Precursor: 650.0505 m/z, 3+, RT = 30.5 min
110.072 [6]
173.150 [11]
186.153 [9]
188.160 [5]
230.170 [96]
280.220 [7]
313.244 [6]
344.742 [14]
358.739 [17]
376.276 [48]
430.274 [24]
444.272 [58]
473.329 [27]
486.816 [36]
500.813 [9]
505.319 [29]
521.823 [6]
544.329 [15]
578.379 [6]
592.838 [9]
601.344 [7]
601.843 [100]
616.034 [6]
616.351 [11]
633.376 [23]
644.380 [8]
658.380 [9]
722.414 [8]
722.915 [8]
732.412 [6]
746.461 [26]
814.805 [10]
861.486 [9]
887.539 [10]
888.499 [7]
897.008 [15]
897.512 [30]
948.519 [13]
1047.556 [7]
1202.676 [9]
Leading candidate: [TMT6plex]-K[TMT6plex]EGNISDLQEK[TMT6plex]
Estimated probability: 99%
Formula: C76[13C]12H149N18[15N]3O27 | Error: +2.6 ppm | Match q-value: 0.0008 | From protein: Dystrophin (Dmd, P11531) | Protein positions: 754-764 | Order taken from the database: K1-E2, G3-N4
Ions assigned:
ion	m/z
y1+	376.276
y2+	505.319
y3+	633.376
y4+	746.461
y5+	861.486
y6+	948.519
b2++	358.739
b4+	887.539
b4++	444.272
b5++	500.813
b6++	544.329
b7+	1202.676
b7++	601.843
b8++	658.380
b9++	722.414
y3-NH3+	616.351
b7-H2O++	592.838
parent-NH3+++	644.380
intact tag	230.170
b9++ iso1	722.915

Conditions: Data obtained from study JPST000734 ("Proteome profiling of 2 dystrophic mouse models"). Origin (species): Mus musculus. Experimental condition: strain: C57BL/6 background; material: tibialis anterior muscle; health: mixed: healthy and Duchenne muscular dystrophy models; time: 16 weeks of age; multiplexed genotypes: wild type, mdx, mdx52 (3 mice each); fraction: IEF fraction 64. The digest was prepared with trypsin. Spectra were recorded on Q Exactive using HCD fragmentation.